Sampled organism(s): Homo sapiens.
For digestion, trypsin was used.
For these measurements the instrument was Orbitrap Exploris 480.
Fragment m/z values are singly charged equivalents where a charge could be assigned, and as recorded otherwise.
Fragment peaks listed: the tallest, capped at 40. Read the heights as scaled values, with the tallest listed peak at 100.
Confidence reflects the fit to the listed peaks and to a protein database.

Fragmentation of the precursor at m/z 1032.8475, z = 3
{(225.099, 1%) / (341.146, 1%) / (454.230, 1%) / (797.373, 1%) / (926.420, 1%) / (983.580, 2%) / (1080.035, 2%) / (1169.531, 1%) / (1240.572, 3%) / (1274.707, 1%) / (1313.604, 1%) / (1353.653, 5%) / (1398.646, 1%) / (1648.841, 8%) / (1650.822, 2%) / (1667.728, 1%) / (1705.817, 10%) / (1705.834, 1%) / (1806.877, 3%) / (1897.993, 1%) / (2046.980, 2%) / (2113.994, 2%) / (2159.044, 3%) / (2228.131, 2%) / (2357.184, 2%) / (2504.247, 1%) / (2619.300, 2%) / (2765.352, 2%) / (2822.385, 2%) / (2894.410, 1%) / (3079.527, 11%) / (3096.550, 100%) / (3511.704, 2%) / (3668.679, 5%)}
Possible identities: {"EVLAGRPLFPH[+57.0215]VLC[+57.0215]HNC[+57.0215]AVEFNFGQK": "20%", "EVLAGRPLFPHVLC[+57.0215]H[+57.0215]NC[+57.0215]AVEFNFGQK": "15%"}
Too few site-determining ions to place the modification firmly.
Peak assignments for the first candidate:
1313.604: y11
2113.994: y17
983.580: b9
1274.707: b11
1897.993: b16
2228.131: b19
2357.184: b20
2504.247: b21
2765.352: b23
2822.385: b24
3096.550: precursor